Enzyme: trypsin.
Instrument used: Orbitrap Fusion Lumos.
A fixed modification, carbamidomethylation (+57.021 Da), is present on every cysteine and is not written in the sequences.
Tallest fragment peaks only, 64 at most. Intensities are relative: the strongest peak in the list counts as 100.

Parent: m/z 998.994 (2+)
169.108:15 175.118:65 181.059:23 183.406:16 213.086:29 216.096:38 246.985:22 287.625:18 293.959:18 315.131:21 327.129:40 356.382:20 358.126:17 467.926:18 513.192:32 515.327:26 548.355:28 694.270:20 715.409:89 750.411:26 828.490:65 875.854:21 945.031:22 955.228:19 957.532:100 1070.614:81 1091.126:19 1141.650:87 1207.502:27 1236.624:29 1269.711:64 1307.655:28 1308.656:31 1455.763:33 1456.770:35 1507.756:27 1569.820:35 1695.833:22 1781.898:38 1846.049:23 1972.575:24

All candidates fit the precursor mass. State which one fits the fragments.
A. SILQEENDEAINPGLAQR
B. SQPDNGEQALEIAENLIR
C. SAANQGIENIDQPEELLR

B

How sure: almost certain
Marked peaks:
175.12,y1
213.09,int. PD
216.10,b2
327.13,int. PDN
513.19,int. PDNGE
515.33,y4
715.41,y6
828.49,y7
957.53,y8
1070.61,y9
1141.65,y10
1269.71,y11
1455.76,y13
1456.77,y13 M+1
1569.82,y14
1781.90,y16